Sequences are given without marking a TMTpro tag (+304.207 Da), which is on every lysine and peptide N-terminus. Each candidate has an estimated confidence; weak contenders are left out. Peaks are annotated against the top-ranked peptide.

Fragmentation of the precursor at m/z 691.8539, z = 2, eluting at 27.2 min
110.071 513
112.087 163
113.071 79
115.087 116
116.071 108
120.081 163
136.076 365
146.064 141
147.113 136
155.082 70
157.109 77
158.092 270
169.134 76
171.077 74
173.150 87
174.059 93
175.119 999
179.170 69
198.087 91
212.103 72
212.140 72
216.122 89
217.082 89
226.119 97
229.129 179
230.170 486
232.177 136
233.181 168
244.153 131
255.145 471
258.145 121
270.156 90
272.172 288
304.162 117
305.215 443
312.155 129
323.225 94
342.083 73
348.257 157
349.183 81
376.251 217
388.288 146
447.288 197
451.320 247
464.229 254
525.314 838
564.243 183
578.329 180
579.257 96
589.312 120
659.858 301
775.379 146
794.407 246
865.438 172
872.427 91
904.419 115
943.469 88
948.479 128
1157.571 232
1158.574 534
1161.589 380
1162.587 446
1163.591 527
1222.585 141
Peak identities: 112.087 -> immonium R-17, 157.109 -> y1-18, 158.092 -> y1-17, 175.119 -> y1, 255.145 -> y2-17, 272.172 -> y2, 305.215 -> tag ion, 348.257 -> a1, 376.251 -> b1, 447.288 -> b2, 525.314 -> y5-64, 578.329 -> b3, 589.312 -> y5, 659.858 -> prec-64(2+), 794.407 -> b5, 865.438 -> b6, 872.427 -> y8-64, 943.469 -> y9-64, 948.479 -> b7-64
Ranked matches:
#1 AAMTDAM(+15.99)VPR: near certain
Mods: oxidation on M7 | Precursor mass error: -6.2 ppm | Cleavages seen: 7 of 9 | Source protein: Ankycorbin (RAI14, Q9P0K7) | Taxon: Homo sapiens

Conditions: The origin of the sample is Homo sapiens. Sample conditions: strain: LNCaP; material: nuclear lysate. The enzyme used for digestion was trypsin. Tandem mass spectra were obtained on Orbitrap Exploris 480 by means of HCD fragmentation.